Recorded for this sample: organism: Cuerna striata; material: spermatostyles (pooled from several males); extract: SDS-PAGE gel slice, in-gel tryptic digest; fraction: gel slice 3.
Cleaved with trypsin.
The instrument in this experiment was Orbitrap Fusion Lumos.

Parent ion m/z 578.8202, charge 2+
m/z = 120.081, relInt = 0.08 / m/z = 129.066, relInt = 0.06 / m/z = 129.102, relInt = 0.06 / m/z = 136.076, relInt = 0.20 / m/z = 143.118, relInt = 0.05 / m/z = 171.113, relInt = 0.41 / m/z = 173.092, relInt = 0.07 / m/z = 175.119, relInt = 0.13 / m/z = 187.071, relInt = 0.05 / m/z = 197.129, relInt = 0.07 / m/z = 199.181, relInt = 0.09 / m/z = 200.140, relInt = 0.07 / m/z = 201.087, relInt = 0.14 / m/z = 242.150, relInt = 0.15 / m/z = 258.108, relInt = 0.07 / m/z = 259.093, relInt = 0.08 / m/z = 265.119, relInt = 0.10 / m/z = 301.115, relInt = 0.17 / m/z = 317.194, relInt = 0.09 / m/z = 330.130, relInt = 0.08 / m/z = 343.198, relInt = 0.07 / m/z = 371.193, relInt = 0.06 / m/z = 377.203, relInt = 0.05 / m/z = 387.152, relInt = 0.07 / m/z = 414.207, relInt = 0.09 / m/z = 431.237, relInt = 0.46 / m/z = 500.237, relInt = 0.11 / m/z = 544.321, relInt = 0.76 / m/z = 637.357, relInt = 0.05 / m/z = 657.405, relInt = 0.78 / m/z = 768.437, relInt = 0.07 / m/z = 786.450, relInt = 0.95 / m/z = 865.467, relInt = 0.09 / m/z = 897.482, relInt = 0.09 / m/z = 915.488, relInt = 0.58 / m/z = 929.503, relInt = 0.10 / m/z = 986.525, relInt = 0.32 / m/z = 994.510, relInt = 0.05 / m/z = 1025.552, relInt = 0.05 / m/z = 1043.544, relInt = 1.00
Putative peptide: LGAEELINAAR
P(correct): 0.99
Also possible: n/a
Molecular formula: C49H85N15O17
Calculated monoisotopic mass: 1155.6248 Da
Error: +0.9 ppm
Bond coverage: 9 of 10
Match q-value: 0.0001
Order not fixed by the main ion series: none
Peak identities: internal-GA (129.066), a2 (143.118), b2 (171.113), internal-AE-CO (173.092), y1 (175.119), internal-AE (201.087), b3 (242.150), internal-GAE (258.108), internal-EE (259.093), y3 (317.194), internal-AEE (330.130), a4 (343.198), b4 (371.193), internal-GAEE (387.152), y4-NH3 (414.207), y4 (431.237), b5 (500.237), y5 (544.321), y6 (657.405), y7-H2O (768.437), y7 (786.450), y8-H2O (897.482), y8 (915.488), y9 (986.525), y10 (1043.544)